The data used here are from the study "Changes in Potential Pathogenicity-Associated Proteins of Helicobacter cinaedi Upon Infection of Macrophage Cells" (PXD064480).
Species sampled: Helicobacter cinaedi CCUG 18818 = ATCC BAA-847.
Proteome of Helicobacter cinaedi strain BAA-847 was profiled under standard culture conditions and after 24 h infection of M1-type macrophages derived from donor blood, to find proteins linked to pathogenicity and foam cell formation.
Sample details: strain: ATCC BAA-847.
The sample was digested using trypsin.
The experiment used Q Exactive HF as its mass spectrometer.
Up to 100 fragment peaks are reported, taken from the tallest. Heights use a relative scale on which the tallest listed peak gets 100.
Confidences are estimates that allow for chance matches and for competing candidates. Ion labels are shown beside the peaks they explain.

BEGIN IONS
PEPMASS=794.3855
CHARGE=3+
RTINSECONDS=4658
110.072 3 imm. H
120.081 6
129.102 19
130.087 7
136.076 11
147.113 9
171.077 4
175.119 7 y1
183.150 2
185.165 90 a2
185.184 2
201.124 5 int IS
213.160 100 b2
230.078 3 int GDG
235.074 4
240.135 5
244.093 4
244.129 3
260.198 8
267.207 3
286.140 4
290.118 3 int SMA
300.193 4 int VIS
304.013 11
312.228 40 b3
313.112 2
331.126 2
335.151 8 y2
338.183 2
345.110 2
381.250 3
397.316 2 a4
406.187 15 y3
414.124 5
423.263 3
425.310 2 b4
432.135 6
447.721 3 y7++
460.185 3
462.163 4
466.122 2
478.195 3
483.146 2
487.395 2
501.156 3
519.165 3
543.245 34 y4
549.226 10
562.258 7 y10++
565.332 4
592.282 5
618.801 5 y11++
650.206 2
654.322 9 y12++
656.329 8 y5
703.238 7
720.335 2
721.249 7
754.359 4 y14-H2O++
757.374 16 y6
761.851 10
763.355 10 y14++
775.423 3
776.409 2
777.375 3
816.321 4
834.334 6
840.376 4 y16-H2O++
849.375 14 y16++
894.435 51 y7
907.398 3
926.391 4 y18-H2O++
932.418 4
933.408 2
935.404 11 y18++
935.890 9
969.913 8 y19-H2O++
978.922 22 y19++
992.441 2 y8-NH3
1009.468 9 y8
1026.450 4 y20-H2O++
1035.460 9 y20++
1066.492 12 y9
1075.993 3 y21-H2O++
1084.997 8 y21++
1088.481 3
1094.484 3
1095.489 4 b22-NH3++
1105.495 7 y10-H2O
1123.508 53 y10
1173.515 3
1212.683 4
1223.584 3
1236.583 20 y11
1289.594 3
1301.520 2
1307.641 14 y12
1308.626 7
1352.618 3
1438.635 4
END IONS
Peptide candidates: {"VIVISGDGDSMAIGGN[Deamidated]HTIHAC[Carbamidomethyl]R": "very strong"}
Molecular formula: C98H161N31O34S2
Theoretical neutral mass: 2380.1264 Da
Precursor error: +3.5 ppm
Backbone bonds with an ion: 18 of 22
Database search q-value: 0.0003
Order not fixed by the main ion series: V1-I2, G6-D7, G8-D9, S10-M11